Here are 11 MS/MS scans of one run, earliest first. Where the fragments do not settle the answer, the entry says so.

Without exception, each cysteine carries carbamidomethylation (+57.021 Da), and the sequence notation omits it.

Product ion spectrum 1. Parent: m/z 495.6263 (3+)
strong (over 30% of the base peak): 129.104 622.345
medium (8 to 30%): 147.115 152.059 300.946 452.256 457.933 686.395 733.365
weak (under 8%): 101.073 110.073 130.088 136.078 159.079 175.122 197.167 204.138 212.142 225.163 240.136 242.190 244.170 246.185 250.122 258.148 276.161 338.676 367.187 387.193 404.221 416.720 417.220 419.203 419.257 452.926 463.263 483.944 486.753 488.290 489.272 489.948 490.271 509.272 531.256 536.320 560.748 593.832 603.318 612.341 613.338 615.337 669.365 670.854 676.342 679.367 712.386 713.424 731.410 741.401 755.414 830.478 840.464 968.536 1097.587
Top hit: LKGDTTRPLVQEK
Probability correct: 99%
Mods: none
Annotation:
147.115  y1
276.161  y2
404.221  y3
713.424  y6
536.320  y9 2+
593.832  y10 2+
622.345  y11 2+
686.395  y12 2+
457.933  y12 3+
242.190  b2
258.148  b5 2+
129.104  y1-H2O
130.088  y1-NH3
387.193  y3-NH3
613.338  y11-H2O 2+
225.163  b2-NH3
755.414  b7-NH3
489.948  p-NH3 3+
101.073  imm Q

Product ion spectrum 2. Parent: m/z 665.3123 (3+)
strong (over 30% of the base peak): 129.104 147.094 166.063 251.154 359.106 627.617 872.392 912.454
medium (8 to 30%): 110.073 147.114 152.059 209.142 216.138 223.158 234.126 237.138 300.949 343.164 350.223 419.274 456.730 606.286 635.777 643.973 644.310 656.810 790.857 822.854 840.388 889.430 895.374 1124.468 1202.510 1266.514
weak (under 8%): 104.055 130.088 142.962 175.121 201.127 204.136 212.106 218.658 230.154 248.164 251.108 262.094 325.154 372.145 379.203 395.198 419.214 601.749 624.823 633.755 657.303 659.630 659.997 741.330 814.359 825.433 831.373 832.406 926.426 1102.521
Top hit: IHVYSKPNCPQCDM(+15.99)TK
Probability correct: 90%
Mods: oxidation on M14
Annotation:
147.114  y1
248.164  y2
395.198  y3
895.374  y7
1266.514  y10
633.755  y10 2+
741.330  y12 2+
822.854  y13 2+
872.392  y14 2+
627.617  y15 3+
251.154  b2
350.223  b3
129.104  y1-H2O
130.088  y1-NH3
230.154  y2-H2O
831.373  y7-CH4SO
1202.510  y10-CH4SO
790.857  y13-CH4SO 2+
840.388  y14-CH4SO 2+
223.158  a2
643.973  p-CH4SO 3+
659.630  p-NH3 3+
379.203  int. YSK
104.055  imm M
110.073  imm H
644.310  p-CH4SO 3+ iso1

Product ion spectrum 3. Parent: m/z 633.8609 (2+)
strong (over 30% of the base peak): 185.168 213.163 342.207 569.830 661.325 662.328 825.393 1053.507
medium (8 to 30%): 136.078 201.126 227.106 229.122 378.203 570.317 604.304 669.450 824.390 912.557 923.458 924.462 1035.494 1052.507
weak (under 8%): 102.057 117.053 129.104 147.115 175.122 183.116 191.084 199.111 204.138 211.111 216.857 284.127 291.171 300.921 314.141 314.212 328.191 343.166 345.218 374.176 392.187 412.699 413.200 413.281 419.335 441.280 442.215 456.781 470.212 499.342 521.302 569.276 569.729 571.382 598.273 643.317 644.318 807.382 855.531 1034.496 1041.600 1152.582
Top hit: GAPEGWVAPVKR
Probability correct: 90%
Mods: none
Annotation:
175.122  y1
499.342  y4
669.450  y6
855.531  y7
912.557  y8
456.781  y8 2+
1041.600  y9
521.302  y9 2+
569.830  y10 2+
598.273  b6
102.057  imm E
Probable second peptide in the scan: IVEVYGPESSGK, charge 2, m/z 632.83; its peaks: y1 147.115, y2 204.138, b2 213.163, y3 291.171, b3 342.207, y4 378.203, b4 441.280, y6 604.304, y7 661.325, y8 824.390, y9 923.458, y10 1052.507

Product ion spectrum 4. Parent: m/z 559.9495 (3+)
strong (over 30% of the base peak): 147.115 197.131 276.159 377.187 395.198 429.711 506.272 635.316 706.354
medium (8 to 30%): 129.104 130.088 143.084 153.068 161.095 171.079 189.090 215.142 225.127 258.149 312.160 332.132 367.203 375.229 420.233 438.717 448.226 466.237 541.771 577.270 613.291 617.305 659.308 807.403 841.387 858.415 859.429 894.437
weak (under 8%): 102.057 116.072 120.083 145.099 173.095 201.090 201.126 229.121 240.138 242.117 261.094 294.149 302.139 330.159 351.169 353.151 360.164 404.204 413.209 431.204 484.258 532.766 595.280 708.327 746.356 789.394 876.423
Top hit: DKAIASFNATPEEER
Probability correct: 60%
Annotation:
659.308  y5
330.159  y5 2+
367.203  b7 2+
120.083  imm F

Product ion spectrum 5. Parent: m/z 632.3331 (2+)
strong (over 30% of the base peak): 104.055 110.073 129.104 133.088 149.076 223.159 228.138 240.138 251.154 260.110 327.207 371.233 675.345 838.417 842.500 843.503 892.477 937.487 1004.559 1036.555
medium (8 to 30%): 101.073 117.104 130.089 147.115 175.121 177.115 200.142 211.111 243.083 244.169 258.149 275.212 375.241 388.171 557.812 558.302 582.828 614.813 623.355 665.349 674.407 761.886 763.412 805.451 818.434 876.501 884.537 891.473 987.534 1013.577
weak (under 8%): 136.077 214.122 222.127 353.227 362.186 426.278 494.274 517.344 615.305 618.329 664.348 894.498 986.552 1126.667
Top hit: MQQLMDELKK
Probability correct: 99%
Mods: none
Annotation:
147.115  y1
275.212  y2
517.344  y4
763.412  y6
876.501  y7
1004.559  y8
260.110  b2
388.171  b3
129.104  y1-H2O
130.089  y1-NH3
986.552  y8-H2O
987.534  y8-NH3
494.274  y8-NH3 2+
557.812  y9-H2O 2+
558.302  y9-NH3 2+
243.083  b2-NH3
371.233  int. ELK
101.073  imm Q
104.055  imm M

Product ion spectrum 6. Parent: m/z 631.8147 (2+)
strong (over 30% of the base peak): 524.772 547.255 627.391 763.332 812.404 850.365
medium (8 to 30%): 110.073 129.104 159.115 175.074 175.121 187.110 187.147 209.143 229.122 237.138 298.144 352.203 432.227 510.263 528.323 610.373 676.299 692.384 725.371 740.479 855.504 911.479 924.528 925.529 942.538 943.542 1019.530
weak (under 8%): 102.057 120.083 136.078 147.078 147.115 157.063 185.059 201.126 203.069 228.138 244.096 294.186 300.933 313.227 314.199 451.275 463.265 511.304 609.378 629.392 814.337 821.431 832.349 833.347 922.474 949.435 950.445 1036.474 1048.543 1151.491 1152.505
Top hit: ENPTESLMVSR
Probability correct: 90%
Mods: none
Annotation:
175.121  y1
692.384  y6
821.431  y7
922.474  y8
1019.530  y9
510.263  y9 2+
244.096  b2
102.057  a1
Probable second peptide in the scan: KALNTVIDSVSSEDQER, charge 3, m/z 630.99; its peaks: b3 313.227, y3 432.227, b5 528.323, y4 547.255, b6 627.391, y5 676.299, b7 740.479, y6 763.332, y7 850.365, b8 855.504, b9 942.538, y8 949.435, y10 1151.491

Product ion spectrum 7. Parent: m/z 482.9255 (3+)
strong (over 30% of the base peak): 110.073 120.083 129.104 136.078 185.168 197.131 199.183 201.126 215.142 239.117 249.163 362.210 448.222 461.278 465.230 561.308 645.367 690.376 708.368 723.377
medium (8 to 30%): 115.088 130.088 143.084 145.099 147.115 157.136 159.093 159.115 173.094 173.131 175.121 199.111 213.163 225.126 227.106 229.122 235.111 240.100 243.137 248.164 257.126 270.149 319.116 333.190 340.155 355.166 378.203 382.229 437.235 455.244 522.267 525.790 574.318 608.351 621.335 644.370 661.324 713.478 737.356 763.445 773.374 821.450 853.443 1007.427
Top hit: KEELEGSLLDASR
Probability correct: 90%
Mods: none
Annotation:
175.121  y1
333.190  y3
448.222  y4
561.308  y5
773.374  b7
522.267  y10-NH3 2+

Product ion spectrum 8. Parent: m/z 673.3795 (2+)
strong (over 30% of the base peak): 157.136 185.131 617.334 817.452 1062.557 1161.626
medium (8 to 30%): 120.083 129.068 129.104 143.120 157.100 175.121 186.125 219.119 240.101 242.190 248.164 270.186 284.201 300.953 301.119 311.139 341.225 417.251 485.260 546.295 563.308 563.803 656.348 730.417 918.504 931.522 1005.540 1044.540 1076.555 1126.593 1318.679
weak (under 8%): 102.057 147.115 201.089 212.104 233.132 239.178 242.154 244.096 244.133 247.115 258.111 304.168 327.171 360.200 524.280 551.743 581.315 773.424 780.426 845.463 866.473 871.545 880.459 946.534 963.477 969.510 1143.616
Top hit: AIVGSTSLAEIER
Probability correct: 99%
Mods: none
Annotation:
175.121  y1
304.168  y2
417.251  y3
546.295  y4
617.334  y5
730.417  y6
817.452  y7
918.504  y8
1005.540  y9
1062.557  y10
1161.626  y11
581.315  y11 2+
185.131  b2
284.201  b3
341.225  b4
1044.540  y10-H2O
1143.616  y11-H2O
157.136  a2
129.104  int. VG-CO
157.100  int. VG
201.089  int. AE
244.133  int. VGS
270.186  int. IVG
102.057  imm E

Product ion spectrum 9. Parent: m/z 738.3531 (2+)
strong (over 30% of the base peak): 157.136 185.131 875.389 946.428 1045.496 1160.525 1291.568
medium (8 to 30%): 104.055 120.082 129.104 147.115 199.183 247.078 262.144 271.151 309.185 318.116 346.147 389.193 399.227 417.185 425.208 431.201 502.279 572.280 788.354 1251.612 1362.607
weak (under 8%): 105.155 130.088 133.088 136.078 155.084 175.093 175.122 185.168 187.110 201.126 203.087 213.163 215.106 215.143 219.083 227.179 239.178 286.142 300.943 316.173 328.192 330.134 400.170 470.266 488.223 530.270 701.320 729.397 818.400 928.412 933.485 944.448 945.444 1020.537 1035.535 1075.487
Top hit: IAMDVASSEFYDK
Probability correct: 99%
Mods: none
Annotation:
147.115  y1
262.144  y2
425.208  y3
572.280  y4
701.320  y5
788.354  y6
875.389  y7
946.428  y8
1045.496  y9
1160.525  y10
1291.568  y11
1362.607  y12
185.131  b2
316.173  b3
431.201  b4
530.270  b5
129.104  y1-H2O
130.088  y1-NH3
928.412  y8-H2O
157.136  a2
502.279  a5
175.093  int. AM-CO
187.110  int. DV-CO
203.087  int. AM
215.106  int. DV
219.083  int. MD-CO
247.078  int. MD
286.142  int. DVA
318.116  int. AMD
346.147  int. MDV
417.185  int. AMDV
104.055  imm M
120.082  imm F
136.078  imm Y

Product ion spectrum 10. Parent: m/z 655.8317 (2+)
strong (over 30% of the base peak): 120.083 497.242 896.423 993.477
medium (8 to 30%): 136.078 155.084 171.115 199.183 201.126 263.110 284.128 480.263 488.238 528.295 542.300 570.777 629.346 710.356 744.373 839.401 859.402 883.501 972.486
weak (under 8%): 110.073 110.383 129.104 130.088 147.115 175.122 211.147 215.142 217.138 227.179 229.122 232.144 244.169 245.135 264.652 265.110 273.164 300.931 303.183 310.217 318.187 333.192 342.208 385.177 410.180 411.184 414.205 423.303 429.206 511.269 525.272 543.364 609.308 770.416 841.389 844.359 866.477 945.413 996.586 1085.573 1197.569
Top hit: IGFPGETEFTGR
Probability correct: 99%
Mods: none
Annotation:
175.122  y1
232.144  y2
333.192  y3
480.263  y4
609.308  y5
710.356  y6
839.401  y7
896.423  y8
993.477  y9
497.242  y9 2+
570.777  y10 2+
1197.569  y11
171.115  b2
318.187  b3
488.238  y9-H2O 2+
155.084  int. PG
284.128  int. PGE
385.177  int. PGET
120.083  imm F
Probable second peptide in the scan: DLLKNEGIIIDDTPQGAR, charge 3, m/z 656.69; its peaks: b2 229.122, y3 303.183, b3 342.208, y5 528.295, y6 629.346, y7 744.373, b7 770.416, y8 859.402, b8 883.501, y9 972.486, b9 996.586, y10 1085.573

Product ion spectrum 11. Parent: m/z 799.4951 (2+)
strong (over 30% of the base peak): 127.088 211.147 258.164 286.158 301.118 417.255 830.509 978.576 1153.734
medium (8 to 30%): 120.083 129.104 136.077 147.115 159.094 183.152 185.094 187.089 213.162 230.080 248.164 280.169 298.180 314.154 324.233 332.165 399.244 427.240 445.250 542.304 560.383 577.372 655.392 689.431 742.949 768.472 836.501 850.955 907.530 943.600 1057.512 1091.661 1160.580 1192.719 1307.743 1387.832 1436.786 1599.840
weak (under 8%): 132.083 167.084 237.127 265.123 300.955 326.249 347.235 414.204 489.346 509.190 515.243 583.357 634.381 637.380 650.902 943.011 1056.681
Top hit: LPSFPLIPVTSVVTK
Probability correct: 99%
Mods: none
Annotation:
147.115  y1
248.164  y2
347.235  y3
634.381  y6
830.509  y8
943.600  y9
1056.681  y10
1153.734  y11
577.372  y11 2+
650.902  y12 2+
1387.832  y13
742.949  y14 2+
211.147  b2
298.180  b3
445.250  b4
542.304  b5
655.392  b6
768.472  b7
129.104  y1-H2O
280.169  b3-H2O
427.240  b4-H2O
637.380  b6-H2O
183.152  a2
417.255  a4
167.084  int. PS-H2O
185.094  int. PS
314.154  int. PSF-H2O
324.233  int. PLI
332.165  int. PSF
583.357  int. PVTSVV
120.083  imm F

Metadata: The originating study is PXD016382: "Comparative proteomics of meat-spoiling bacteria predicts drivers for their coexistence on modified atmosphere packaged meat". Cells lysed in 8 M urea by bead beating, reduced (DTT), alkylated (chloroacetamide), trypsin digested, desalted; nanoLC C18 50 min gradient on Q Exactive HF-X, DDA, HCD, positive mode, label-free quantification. Recorded for this sample: material: bacterial cells; medium: meat simulation medium; time: exponential growth phase. Proteins were cut into peptides with trypsin. Spectra from Q Exactive HF-X, fragmentation method HCD.